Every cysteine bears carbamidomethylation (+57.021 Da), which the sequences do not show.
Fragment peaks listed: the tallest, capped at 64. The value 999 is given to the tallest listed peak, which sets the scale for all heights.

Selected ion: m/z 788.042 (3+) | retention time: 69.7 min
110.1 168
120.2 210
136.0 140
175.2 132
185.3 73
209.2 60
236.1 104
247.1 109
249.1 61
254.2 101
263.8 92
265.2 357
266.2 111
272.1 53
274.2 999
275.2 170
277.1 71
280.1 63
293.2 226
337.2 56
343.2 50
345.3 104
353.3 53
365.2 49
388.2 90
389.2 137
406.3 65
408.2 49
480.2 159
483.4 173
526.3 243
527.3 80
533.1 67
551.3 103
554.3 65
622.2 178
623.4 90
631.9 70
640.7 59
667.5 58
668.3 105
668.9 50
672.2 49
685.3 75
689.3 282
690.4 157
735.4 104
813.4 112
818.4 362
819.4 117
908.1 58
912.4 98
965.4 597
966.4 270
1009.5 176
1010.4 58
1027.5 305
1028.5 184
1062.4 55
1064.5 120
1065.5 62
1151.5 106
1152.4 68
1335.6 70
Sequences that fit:
1. EYIAAHQVDPSSVFEYHDVR | 99%
Molecular formula: C106H152N28O34
Cleavages seen: 16 of 19
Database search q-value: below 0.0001
Protein: Uncharacterized protein (SPN3US_0039, G5DED2)
Neutral mass: 2361.104 Da
Peak identities: y_1 (175.2) | y_2 (274.2) | y_3 (389.2) | y_4 (526.3) | y_4^2 (263.8) | y_5 (689.3) | y_5^2 (345.3) | y_6 (818.4) | y_7 (965.4) | y_7^2 (483.4) | y_8 (1064.5) | y_9 (1151.5) | y_11 (1335.6) | y_11^2 (668.3) | y_15^2 (908.1) | b_2 (293.2) | b_3 (406.3) | b_6 (685.3) | b_6^2 (343.2) | b_7 (813.4) | b_8 (912.4) | b_9 (1027.5) | b_3-H2O (388.2) | b_9-H2O (1009.5) | b_12-H2O^2 (640.7) | a_2 (265.2) | immonium H (110.1) | immonium F (120.2) | immonium Y (136.0) | y_4 iso1 (527.3) | y_5 iso1 (690.4) | y_6 iso1 (819.4) | y_7 iso1 (966.4) | b_9 iso1 (1028.5) | y_8 iso1 (1065.5) | y_9 iso1 (1152.4)

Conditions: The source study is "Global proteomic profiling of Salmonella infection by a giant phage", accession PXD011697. The sample comes from Salmonella phage SPN3US. Sample conditions: material: cells; medium: M9CA medium with glucose. The sample was digested using trypsin. Note that the instrument was Orbitrap Fusion Lumos. Fragment tolerance: 0.5 m/z.